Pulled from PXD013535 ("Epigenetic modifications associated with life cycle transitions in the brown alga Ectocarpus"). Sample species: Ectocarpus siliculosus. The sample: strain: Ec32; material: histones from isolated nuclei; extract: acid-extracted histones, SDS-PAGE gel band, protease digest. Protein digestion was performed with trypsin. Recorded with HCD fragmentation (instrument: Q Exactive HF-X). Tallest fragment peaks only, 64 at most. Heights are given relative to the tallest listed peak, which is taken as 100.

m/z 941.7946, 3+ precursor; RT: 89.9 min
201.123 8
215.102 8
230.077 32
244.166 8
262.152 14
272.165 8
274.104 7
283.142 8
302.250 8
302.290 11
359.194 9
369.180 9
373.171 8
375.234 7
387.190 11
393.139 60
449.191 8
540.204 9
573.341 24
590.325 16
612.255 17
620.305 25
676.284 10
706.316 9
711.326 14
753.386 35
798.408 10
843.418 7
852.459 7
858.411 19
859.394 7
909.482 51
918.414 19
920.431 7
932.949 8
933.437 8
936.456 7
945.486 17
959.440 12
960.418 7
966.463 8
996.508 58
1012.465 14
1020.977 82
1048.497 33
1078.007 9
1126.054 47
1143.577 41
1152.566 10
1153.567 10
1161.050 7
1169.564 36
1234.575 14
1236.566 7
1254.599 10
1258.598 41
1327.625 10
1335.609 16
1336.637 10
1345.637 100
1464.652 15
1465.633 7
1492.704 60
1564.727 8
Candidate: VDTGLSPLPGGHEVETWCSGLDGLVER - fairly confident
Modifications: none
Chemical formula: C122H191N33O42S
Calculated mass: 2822.3545 Da
Error: +2.6 ppm
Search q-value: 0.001
Source protein: Fructose-bisphosphate aldolase (FBA1, D7FNZ9)
Protein positions: 142-168
Ions assigned:
1020.977  y19++
1126.054  y21++
1169.564  y22++
1048.497  y10
573.341  y5
945.486  y9
1464.652  y13
1234.575  y11
1012.465  y19-NH3++
387.190  internal DTGL
1254.599  y24++
359.194  internal TGLS
215.102  b2
373.171  b4
274.104  internal DTG
1161.050  y22-NH3++